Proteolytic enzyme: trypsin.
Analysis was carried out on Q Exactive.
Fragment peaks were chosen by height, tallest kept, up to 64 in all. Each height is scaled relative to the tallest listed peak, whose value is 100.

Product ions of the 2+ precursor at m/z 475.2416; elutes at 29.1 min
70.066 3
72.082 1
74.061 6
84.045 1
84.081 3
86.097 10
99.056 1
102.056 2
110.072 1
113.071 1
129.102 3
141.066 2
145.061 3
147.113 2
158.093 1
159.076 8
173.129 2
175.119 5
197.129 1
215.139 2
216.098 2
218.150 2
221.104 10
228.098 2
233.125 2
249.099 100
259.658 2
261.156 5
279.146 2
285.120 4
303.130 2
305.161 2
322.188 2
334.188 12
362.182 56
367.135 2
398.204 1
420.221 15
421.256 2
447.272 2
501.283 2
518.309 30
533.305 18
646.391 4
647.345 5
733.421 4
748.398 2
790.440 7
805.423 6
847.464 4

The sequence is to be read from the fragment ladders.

Precursor (2+) at m/z 475.2416: neutral mass 948.469 Da.

With water plus a proton (19.018) as the starting point, the y ladder from the C-terminus reads:
y1 175.119: +156.101 = R
y2 322.188: +147.069 = F
y3 421.256: +99.068 = V
y4 518.309: +97.053 = P
y5 647.345: +129.036 = E
y6 748.398: +101.053 = T
y7 805.423: +57.025 = G
Taking the last y ion from MH+ leaves 144.05 = a gap that fits G + S (order open)

Reading from the N-terminal end, the b series starts at a proton (1.007):
b2 145.061: +144.054 = a gap that fits G + S (order open)
b4 303.130: +158.069 = a gap that fits A + S, or G + T (order open)

Reading, N- to C-terminus: {144.054}GTEPVFR (unresolved stretches are given as masses).

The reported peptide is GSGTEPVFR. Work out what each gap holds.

GS accounts for the 144.054 gap (calc. 144.053).
The peptide's calculated mass is 948.466 Da.

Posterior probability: 0.99
Labelled peaks: {"70.066": "Imm-P", "72.082": "Imm-V", "74.061": "Imm-T", "84.045": "Imm-E-18", "102.056": "Imm-E", "145.061": "b2", "158.093": "y1-17", "175.119": "y1", "259.658": "y4^2+", "285.120": "b4-18", "303.130": "b4", "305.161": "y2-17", "322.188": "y2", "421.256": "y3", "501.283": "y4-17", "518.309": "y4", "647.345": "y5", "748.398": "y6", "805.423": "y7"}